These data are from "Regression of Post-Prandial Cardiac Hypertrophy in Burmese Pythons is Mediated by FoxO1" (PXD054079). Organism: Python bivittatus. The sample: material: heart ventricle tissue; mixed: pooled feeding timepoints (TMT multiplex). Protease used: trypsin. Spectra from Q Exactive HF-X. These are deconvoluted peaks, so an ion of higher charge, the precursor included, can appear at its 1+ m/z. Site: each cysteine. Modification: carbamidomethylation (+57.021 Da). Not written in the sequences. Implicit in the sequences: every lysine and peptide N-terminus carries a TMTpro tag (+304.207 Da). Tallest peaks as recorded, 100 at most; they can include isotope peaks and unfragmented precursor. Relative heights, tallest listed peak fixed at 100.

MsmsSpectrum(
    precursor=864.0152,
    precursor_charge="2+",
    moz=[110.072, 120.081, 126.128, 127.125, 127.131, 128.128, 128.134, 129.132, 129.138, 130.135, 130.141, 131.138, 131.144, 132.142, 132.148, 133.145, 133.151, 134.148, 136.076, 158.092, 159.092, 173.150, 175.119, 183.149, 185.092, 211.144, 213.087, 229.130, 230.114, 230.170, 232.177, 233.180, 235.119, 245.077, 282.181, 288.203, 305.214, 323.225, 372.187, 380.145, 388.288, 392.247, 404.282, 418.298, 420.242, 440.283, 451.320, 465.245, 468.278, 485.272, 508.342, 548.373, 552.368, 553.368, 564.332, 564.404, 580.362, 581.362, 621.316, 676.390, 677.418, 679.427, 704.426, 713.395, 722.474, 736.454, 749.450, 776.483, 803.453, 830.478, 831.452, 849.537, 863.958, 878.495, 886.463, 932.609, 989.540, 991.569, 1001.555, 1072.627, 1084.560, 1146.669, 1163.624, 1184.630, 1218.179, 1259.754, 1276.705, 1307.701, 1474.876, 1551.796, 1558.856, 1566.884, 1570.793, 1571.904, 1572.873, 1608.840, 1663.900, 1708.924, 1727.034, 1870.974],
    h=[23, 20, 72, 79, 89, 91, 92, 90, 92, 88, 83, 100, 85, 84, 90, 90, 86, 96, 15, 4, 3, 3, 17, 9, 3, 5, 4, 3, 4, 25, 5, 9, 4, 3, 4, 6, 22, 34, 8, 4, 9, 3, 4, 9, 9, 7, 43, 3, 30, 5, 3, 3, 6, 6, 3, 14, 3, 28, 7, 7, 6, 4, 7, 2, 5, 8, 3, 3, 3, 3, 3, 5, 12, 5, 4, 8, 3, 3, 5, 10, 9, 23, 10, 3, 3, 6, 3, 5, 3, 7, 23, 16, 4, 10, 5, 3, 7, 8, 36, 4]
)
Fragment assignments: 451.32: y(1) | 564.40: y(2) | 679.43: y(3) | 736.45: y(4) | 849.54: y(5) | 1146.67: y(8) | 1259.75: y(9) | 468.28: b(1) | 581.36: b(2) | 749.45: b(4) | 878.50: b(5) | 1163.62: b(8) | 1276.71: b(9) | 440.28: a(1) | 553.37: a(2) | 1727.03: prec | 282.18: int LPA | 136.08: immonium Y | 305.21: tag ion | 126.13: reporter | 127.13: reporter | 127.13: reporter | 128.13: reporter | 128.13: reporter | 129.13: reporter | 129.14: reporter | 130.14: reporter | 130.14: reporter | 131.14: reporter | 131.14: reporter | 132.14: reporter | 132.15: reporter | 133.15: reporter | 133.15: reporter | 134.15: reporter
Interpretation: YLPAELGDLK (almost certain, 99%)
Error: -0.2 ppm | Intensity explained: 79% | Cleavages seen: 8 of 9 | Protein match: Leucine-rich repeat-containing protein 28 isoform X1 (LRRC28, A0A9F2WJW7) | Protein's organism: Python bivittatus